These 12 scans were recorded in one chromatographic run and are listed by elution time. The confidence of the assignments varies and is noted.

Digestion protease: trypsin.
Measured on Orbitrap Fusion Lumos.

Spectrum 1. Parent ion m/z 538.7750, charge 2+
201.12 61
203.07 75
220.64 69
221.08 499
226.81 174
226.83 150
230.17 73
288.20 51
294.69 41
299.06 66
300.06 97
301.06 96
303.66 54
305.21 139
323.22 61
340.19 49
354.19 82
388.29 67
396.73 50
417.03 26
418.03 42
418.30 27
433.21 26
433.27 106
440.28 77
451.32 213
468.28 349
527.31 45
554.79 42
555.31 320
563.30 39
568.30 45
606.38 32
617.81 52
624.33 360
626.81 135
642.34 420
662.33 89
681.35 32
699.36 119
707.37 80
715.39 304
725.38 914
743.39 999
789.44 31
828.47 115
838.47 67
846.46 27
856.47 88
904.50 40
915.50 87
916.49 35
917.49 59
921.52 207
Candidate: (+304.21)-YSSTISD
Confidence in the match: probable
Alternative assignments: none close
Identified fragments:
mz,ion
221.08,y2+
468.28,b1+
555.31,b2+
642.34,b3+
743.39,b4+
856.47,b5+
203.07,y2-H2O+
624.33,b3-H2O+
725.38,b4-H2O+
838.47,b5-H2O+
440.28,a1+
527.31,a2+
715.39,a4+
828.47,a5+
201.12,int. IS
305.21,intact tag

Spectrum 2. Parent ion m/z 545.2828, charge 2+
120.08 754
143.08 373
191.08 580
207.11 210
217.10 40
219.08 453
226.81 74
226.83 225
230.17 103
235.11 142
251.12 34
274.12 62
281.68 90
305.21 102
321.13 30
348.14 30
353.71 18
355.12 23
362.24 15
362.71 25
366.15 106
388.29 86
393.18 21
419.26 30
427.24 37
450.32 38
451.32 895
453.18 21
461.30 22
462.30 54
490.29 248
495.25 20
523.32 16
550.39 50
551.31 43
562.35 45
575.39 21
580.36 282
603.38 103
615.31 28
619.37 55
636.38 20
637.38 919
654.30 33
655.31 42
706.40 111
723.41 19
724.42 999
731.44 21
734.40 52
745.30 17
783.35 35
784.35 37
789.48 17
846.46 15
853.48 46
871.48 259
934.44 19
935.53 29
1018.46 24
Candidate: SMFSGEK(+304.21)
Confidence in the match: confident
Alternative assignments: none close
Identified fragments:
mz,ion
451.32,y1+
580.36,y2+
637.38,y3+
724.42,y4+
362.71,y4++
871.48,y5+
219.08,b2+
366.15,b3+
453.18,b4+
562.35,y2-H2O+
619.37,y3-H2O+
706.40,y4-H2O+
353.71,y4-H2O++
853.48,y5-H2O+
427.24,y5-H2O++
348.14,b3-H2O+
191.08,a2+
207.11,int. FS-CO
217.10,int. FS-H2O
235.11,int. FS
120.08,imm(F)
305.21,intact tag

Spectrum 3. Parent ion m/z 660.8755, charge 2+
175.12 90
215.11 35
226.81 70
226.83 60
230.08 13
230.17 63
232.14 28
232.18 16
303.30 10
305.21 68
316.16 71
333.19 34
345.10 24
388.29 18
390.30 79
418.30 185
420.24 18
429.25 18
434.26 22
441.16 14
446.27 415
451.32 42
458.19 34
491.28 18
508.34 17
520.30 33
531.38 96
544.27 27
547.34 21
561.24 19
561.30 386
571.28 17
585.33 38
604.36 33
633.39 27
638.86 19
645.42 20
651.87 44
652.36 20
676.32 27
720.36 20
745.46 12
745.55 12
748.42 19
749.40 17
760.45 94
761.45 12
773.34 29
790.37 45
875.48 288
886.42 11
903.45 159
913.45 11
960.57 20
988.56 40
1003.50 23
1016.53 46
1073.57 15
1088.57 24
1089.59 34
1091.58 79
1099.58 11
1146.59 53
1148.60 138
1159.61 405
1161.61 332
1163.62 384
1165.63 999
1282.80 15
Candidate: (+304.21)-IINDDITGR
Confidence in the match: confident
Alternative assignments: none close
Identified fragments:
mz,ion
175.12,y1+
232.14,y2+
333.19,y3+
446.27,y4+
561.30,y5+
676.32,y6+
790.37,y7+
903.45,y8+
418.30,b1+
531.38,b2+
645.42,b3+
760.45,b4+
875.48,b5+
988.56,b6+
215.11,y2-NH3+
316.16,y3-NH3+
429.25,y4-NH3+
544.27,y5-NH3+
773.34,y7-NH3+
886.42,y8-NH3+
390.30,a1+
960.57,a6+
651.87,precursor-H2O++
652.36,precursor-NH3++
230.08,int. ND
345.10,int. NDD
458.19,int. INDD
305.21,intact tag

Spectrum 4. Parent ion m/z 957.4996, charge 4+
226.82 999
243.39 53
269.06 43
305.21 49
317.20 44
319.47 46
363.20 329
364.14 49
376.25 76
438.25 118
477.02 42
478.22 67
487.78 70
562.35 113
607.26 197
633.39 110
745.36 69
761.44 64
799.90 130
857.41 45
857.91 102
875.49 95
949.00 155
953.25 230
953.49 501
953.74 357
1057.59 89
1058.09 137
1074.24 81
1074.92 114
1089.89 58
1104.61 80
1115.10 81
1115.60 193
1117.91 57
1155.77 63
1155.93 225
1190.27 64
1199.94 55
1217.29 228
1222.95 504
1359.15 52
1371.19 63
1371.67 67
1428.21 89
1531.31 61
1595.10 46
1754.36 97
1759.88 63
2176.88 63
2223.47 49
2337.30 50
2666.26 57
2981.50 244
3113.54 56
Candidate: (+304.21)-ASVAQNVILNETK(+304.21)DDATGNK(+304.21)TDEDSTR with a sodium ion in place of a proton (+21.982 Da); the site is not settled
Confidence in the match: possible
Alternative assignments: none close
Identified fragments:
mz,ion
363.20,y3+
478.22,y4+
607.26,y5+
799.90,y12++
857.41,y13++
376.25,b1+
562.35,b3+
633.39,b4+
761.44,b5+
875.49,b6+
1057.59,b14++
1115.10,b15++
1074.24,b22+++
305.21,intact tag
1058.09,b14++ iso1
1115.60,b15++ iso1

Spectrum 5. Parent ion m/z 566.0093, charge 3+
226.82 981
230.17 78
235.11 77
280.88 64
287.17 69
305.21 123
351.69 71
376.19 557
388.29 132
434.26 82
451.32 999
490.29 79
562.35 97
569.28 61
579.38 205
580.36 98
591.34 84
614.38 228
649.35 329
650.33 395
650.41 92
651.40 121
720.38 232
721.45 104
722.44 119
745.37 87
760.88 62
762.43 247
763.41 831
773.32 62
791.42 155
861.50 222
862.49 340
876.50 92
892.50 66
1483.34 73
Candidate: (+304.21)-Q(+0.98)TDIVLAAQK(+304.21)
Confidence in the match: probable
Alternative assignments: none close
Identified fragments:
mz,ion
451.32,y1+
579.38,y2+
650.41,y3+
721.45,y4+
434.26,b1+
650.33,b3+
763.41,b4+
862.49,b5+
562.35,y2-NH3+
305.21,intact tag

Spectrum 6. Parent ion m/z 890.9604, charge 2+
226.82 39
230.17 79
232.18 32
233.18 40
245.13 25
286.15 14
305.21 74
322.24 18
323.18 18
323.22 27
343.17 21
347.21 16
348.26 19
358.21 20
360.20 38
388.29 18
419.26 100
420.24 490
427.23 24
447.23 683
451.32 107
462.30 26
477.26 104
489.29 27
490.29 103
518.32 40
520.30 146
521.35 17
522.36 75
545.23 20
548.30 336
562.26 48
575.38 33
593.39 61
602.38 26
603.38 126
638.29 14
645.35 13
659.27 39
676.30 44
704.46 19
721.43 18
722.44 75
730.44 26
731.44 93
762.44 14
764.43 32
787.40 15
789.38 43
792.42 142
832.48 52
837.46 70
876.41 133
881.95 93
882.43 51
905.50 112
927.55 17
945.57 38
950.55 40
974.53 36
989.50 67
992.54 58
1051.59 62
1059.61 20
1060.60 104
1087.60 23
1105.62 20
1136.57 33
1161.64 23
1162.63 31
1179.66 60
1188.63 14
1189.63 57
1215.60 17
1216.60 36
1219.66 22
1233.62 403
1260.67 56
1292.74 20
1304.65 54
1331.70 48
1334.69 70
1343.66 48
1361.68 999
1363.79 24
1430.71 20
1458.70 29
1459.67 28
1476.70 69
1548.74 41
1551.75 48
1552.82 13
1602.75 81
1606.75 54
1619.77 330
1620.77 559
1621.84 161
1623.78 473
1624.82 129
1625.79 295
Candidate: (+304.21)-N(+0.98)GAPFISINDSGGAR
Confidence in the match: confident
Alternative assignments: none close
Identified fragments:
mz,ion
360.20,y4+
447.23,y5+
562.26,y6+
676.30,y7+
789.38,y8+
876.41,y9+
989.50,y10+
1136.57,y11+
1233.62,y12+
1304.65,y13+
1361.68,y14+
420.24,b1+
477.26,b2+
548.30,b3+
645.35,b4+
792.42,b5+
905.50,b6+
992.54,b7+
1105.62,b8+
1219.66,b9+
1334.69,b10+
286.15,y3-NH3+
343.17,y4-NH3+
545.23,y6-NH3+
659.27,y7-NH3+
1215.60,y12-H2O+
1216.60,y12-NH3+
1343.66,y14-H2O+
974.53,b7-H2O+
1087.60,b8-H2O+
520.30,a3+
764.43,a5+
881.95,precursor-H2O++
245.13,int. PF
358.21,int. PFI
305.21,intact tag

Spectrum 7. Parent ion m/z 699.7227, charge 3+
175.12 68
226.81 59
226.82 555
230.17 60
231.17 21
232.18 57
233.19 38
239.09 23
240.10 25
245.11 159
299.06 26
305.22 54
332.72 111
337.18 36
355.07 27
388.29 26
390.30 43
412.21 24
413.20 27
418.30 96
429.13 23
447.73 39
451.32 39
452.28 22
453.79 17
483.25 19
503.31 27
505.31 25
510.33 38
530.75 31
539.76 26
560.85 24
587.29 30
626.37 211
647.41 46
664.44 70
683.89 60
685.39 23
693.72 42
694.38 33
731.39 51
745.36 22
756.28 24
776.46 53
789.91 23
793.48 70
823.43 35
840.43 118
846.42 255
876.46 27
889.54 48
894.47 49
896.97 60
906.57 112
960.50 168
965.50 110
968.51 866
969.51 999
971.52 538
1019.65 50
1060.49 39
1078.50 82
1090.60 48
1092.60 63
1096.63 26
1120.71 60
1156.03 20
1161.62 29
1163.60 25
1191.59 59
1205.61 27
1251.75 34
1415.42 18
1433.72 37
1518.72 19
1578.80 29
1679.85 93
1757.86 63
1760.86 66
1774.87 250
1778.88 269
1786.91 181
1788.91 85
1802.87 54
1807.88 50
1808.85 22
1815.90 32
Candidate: (+304.21)-LTD(-18.01)DDMTIIEGK(+304.21)R
Confidence in the match: possible
Alternative assignments: (+304.21)-LTDD(-18.01)DMTIIEGK(+304.21)R - possible
Same sequence; the site is what is uncertain.
Identified fragments (top candidate):
mz,ion
175.12,y1+
664.44,y3+
332.72,y3++
793.48,y4+
906.57,y5+
453.79,y5++
1019.65,y6+
510.33,y6++
1120.71,y7+
560.85,y7++
1251.75,y8+
626.37,y8++
683.89,y9++
1578.80,y11+
789.91,y11++
1679.85,y12+
840.43,y12++
418.30,b1+
731.39,b4+
846.42,b5+
1078.50,b7+
1191.59,b8+
1433.72,b10+
647.41,y3-NH3+
776.46,y4-NH3+
889.54,y5-NH3+
1060.49,b7-H2O+
390.30,a1+
1163.60,a8+
693.72,precursor-H2O+++
429.13,int. TD(-18.01)DD
305.22,intact tag

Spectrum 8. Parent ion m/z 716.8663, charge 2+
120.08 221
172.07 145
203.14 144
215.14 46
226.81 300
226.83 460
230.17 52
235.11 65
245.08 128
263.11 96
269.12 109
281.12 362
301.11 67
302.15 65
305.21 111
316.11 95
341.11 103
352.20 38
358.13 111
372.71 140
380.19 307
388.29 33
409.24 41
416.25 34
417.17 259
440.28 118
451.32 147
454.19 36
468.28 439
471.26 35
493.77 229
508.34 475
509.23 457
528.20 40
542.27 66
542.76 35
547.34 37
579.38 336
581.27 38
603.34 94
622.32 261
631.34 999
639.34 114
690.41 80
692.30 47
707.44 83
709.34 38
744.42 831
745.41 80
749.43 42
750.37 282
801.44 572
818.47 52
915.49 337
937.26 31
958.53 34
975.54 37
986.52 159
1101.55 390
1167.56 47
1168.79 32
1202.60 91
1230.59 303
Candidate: (+304.21)-YYLGNADEIA
Confidence in the match: confident
Alternative assignments: none close
Identified fragments:
mz,ion
203.14,y2+
468.28,b1+
631.34,b2+
744.42,b3+
801.44,b4+
915.49,b5+
986.52,b6+
1101.55,b7+
1230.59,b8+
440.28,a1+
603.34,a2+
958.53,a6+
1202.60,a8+
301.11,int. NAD
316.11,int. ADE
358.13,int. GNAD
305.21,intact tag

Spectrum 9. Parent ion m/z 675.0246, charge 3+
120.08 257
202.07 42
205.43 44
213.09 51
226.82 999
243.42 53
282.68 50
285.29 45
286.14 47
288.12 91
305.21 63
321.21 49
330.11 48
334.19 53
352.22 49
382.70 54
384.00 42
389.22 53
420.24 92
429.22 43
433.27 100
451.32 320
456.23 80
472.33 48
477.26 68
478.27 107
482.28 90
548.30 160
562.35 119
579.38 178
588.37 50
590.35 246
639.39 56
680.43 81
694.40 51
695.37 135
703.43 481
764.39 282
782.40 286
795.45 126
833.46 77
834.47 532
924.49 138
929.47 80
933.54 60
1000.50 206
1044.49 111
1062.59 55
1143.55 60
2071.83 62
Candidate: (+304.21)-GAN(+0.98)FSFAVEDTQK(+304.21)
Confidence in the match: confident
Alternative assignments: none close
Identified fragments:
mz,ion
451.32,y1+
579.38,y2+
680.43,y3+
795.45,y4+
924.49,y5+
433.27,b2+
548.30,b3+
695.37,b4+
782.40,b5+
929.47,b6+
1000.50,b7+
562.35,y2-NH3+
389.22,y4-H2O++
764.39,b5-H2O+
120.08,imm(F)
305.21,intact tag

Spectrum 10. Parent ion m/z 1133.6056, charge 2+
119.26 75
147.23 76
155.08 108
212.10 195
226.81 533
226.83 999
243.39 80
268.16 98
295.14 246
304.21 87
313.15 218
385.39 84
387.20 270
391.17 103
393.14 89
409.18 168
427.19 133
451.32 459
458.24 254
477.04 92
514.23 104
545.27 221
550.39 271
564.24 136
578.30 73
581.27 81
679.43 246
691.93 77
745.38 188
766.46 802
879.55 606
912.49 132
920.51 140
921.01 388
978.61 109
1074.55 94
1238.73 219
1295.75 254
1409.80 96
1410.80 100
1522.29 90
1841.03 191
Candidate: NPTNPGLYNGPYVISEVK(+304.21)
Confidence in the match: confident
Alternative assignments: none close
Identified fragments:
mz,ion
451.32,y1+
550.39,y2+
679.43,y3+
766.46,y4+
879.55,y5+
978.61,y6+
1238.73,y8+
1295.75,y9+
1409.80,y10+
920.51,y14++
212.10,b2+
313.15,b3+
427.19,b4+
581.27,b6+
295.14,b3-H2O+
409.18,b4-H2O+
564.24,b6-NH3+
155.08,int. PG
268.16,int. PGL
545.27,int. PGLYN
1410.80,y10+ iso1

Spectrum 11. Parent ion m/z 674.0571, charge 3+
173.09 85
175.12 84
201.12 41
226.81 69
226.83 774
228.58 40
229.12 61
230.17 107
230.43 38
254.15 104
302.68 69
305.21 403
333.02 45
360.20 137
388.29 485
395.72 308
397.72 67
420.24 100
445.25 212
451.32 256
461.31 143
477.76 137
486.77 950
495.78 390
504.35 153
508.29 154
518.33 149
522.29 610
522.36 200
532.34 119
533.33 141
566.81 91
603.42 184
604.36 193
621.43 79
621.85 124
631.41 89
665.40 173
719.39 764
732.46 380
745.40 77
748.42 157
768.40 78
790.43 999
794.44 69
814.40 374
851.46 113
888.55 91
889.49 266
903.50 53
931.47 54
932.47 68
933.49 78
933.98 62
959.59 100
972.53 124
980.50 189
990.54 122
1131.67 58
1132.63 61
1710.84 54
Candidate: (+304.21)-DIADAVTAAGVE(-18.01)VAK(+304.21)
Confidence in the match: probable
Alternative assignments: none close
Identified fragments:
mz,ion
451.32,y1+
522.36,y2+
621.43,y3+
732.46,y4+
888.55,y6+
959.59,y7+
1131.67,y9+
420.24,b1+
533.33,b2+
604.36,b3+
719.39,b4+
790.43,b5+
889.49,b6+
990.54,b7+
1132.63,b9+
504.35,y2-H2O+
603.42,y3-H2O+
972.53,b7-H2O+
305.21,intact tag

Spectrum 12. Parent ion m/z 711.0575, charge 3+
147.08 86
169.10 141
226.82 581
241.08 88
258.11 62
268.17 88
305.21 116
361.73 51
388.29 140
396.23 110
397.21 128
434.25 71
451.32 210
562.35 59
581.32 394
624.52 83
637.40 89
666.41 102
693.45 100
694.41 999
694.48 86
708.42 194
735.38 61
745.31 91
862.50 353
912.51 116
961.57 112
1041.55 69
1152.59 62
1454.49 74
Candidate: (+304.21)-EFIPAVEEGFK(+304.21)EQ
Confidence in the match: confident
Alternative assignments: none close
Identified fragments:
mz,ion
147.08,y1+
708.42,y3+
912.51,y5+
1041.55,y6+
434.25,b1+
581.32,b2+
694.41,b3+
862.50,b5+
961.57,b6+
258.11,y2-H2O+
1152.59,y7-H2O+
666.41,a3+
169.10,int. PA
268.17,int. PAV
397.21,int. PAVE
562.35,int. K(+304.21)E
637.40,int. GFK(+304.21)
305.21,intact tag